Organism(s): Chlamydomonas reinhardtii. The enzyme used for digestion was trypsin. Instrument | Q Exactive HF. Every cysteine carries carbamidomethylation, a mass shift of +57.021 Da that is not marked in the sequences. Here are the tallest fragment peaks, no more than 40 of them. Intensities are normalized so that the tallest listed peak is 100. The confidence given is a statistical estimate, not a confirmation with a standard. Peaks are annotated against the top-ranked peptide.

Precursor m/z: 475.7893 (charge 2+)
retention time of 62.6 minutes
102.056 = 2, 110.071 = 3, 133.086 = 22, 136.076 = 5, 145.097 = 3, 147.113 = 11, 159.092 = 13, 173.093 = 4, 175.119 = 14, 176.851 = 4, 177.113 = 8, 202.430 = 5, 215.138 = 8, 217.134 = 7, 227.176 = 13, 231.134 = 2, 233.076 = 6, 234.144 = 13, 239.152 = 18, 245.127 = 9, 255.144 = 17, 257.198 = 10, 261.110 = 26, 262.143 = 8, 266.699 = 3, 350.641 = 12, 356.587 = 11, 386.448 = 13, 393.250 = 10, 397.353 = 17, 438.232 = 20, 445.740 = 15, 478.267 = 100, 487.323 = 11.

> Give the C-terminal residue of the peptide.
It is lysine (K).

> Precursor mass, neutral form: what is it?
Neutral mass: 949.564 Da; formula: (m/z − 1.00728) × 2.

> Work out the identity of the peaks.
m/z 147.113: y1
m/z 234.144: y2
m/z 478.267: y4
m/z 227.176: b2

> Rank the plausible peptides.
IIVFPFSK
P(correct): 0.85

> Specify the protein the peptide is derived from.
Peptidase M11 gametolysin domain-containing protein (CHLRE_06g278165v5, A0A2K3DP12), residues 363 to 370.